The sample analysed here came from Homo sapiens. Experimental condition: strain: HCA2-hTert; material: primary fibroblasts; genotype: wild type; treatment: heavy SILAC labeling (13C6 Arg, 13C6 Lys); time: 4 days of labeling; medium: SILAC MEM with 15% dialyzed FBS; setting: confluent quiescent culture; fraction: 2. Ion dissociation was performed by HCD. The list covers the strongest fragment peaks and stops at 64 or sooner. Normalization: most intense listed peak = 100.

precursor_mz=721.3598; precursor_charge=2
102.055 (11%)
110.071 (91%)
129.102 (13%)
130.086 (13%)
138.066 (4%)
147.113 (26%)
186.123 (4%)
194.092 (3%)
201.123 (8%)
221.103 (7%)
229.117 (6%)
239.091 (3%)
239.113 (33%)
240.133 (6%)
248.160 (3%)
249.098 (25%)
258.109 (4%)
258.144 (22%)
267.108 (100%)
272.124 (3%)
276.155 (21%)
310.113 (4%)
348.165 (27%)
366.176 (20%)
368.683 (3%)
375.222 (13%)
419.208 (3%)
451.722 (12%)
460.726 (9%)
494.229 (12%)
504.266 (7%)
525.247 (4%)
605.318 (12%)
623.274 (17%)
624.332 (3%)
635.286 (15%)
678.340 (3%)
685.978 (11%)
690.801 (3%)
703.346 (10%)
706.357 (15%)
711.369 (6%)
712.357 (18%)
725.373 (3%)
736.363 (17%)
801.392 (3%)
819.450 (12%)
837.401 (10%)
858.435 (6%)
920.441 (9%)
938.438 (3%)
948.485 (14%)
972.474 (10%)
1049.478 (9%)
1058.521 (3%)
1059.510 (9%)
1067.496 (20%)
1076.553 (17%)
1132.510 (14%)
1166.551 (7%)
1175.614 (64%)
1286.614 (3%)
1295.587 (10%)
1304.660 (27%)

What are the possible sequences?
HEVQELTTEVEK
Estimated confidence: near certain

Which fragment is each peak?
Imm-E 102.055
Imm-H 110.071
y1-H2O 129.102
y1-NH3 130.086
y1 147.113
EV-CO internal 201.123
EV internal 229.117
a2 239.113
b2-H2O 249.098
QE internal 258.109
y2-H2O 258.144
b2 267.108
y2 276.155
b3-H2O 348.165
b3 366.176
b6^2 368.683
y3 375.222
b7^2 419.208
b8-H2O^2 460.726
b4 494.229
y4 504.266
b9-H2O^2 525.247
y5 605.318
b5 623.274
y6 706.357
precursor-H2O^2 712.357
b6 736.363
y7 819.450
b7 837.401
b8-H2O 920.441
y8 948.485
b9-H2O 1049.478
y9-H2O 1058.521
y9-NH3 1059.510
b9 1067.496
y9 1076.553
b10 1166.551
y10 1175.614
b11 1295.587
y11 1304.660

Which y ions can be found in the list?
y1, y2, y3, y4, y5, y6, y7, y8, y9, y10 and y11.